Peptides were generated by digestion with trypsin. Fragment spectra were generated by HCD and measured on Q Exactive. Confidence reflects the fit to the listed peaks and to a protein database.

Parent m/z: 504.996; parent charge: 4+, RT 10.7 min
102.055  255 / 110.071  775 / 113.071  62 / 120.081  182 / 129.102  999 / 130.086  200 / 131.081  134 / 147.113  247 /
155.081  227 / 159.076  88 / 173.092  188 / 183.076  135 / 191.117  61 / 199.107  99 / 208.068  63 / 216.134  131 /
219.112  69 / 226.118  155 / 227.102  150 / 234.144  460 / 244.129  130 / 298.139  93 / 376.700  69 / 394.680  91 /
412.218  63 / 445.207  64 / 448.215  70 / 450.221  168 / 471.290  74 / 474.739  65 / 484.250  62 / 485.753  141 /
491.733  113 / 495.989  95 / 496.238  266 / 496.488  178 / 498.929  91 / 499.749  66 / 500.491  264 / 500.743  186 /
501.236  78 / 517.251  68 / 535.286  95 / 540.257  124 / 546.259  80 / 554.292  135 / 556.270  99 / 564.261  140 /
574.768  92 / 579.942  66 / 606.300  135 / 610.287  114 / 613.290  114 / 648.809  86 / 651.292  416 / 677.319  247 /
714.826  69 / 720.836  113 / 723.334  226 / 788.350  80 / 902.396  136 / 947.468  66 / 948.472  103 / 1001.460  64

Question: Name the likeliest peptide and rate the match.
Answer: EADKKPEAFVNHSNSESK (prob. 0.99)

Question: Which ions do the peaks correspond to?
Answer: a1 = 102.055, imm(H) = 110.071, imm(F) = 120.081, y1-H2O = 129.102, y1-NH3 = 130.086, y1 = 147.113, a2 = 173.092, b2-H2O = 183.076, int AF-CO = 191.117, int PE-CO = 199.107, y2-H2O = 216.134, int AF = 219.112, int PE = 227.102, y2 = 234.144, int DK = 244.129, int PEA = 298.139, y7^2 = 394.680, int PEAF = 445.207, y4 = 450.221, b9-H2O^2 = 499.749, precursor-H2O^4 = 500.491, precursor-NH3^4 = 500.743, y9^2 = 501.236, b5-H2O = 554.292, y5 = 564.261, y10^2 = 574.768, y16^3 = 606.300, y11^2 = 610.287, y6 = 651.292, y13-NH3^2 = 714.826, y13^2 = 723.334, y7 = 788.350, y8 = 902.396, y9 = 1001.460

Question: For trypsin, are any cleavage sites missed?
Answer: 1, C-terminal to K4.

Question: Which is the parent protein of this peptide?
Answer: Protein phosphatase 1 regulatory subunit 12B (PPP1R12B, O60237), residues 379 to 396.